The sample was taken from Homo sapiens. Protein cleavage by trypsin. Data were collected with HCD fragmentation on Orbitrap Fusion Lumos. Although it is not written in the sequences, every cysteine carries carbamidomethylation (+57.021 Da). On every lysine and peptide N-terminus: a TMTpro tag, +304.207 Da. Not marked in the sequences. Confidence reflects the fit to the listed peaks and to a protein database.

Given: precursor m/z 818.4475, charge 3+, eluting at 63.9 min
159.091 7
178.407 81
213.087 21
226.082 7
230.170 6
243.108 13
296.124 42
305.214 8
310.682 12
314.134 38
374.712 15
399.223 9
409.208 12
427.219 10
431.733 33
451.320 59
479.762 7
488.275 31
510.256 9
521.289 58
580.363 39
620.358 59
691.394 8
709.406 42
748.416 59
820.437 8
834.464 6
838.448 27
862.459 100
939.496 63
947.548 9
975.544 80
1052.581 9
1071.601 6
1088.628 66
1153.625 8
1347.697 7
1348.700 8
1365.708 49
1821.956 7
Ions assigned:
  451.320 y1
  580.363 y2
  709.406 y3
  838.448 y4
  939.496 y5
  1052.581 y6
  1153.625 y7
  1365.708 y9
  521.289 b2
  620.358 b3
  748.416 b4
  862.459 b5
  975.544 b6
  1088.628 b7
  691.394 y3-H2O
  820.437 y4-H2O
  1347.697 y9-H2O
  1071.601 b7-NH3
  834.464 a5
  947.548 a6
  213.087 internal-PD
  243.108 internal-QN
  296.124 internal-PDT-H2O
  314.134 internal-PDT
  427.219 internal-LPDT
  305.214 intact tag
  1348.700 y9-H2O iso1
Best match: SEVQNLLPDTITEEEK
Chance of being right: 99%
Modified residues: only the fixed ones
Chemical formula: C94[13C]14H179N21[15N]4O38
Monoisotopic mass: 2452.3194 Da
Precursor mass error: +0.5 ppm
Share of listed intensity explained: 79%
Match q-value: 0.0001
Protein: Serine/threonine-protein kinase SMG1 (SMG1, Q96Q15)
Protein positions: 1651-1666
Species: Homo sapiens
Measured neutral mass: 2452.321 Da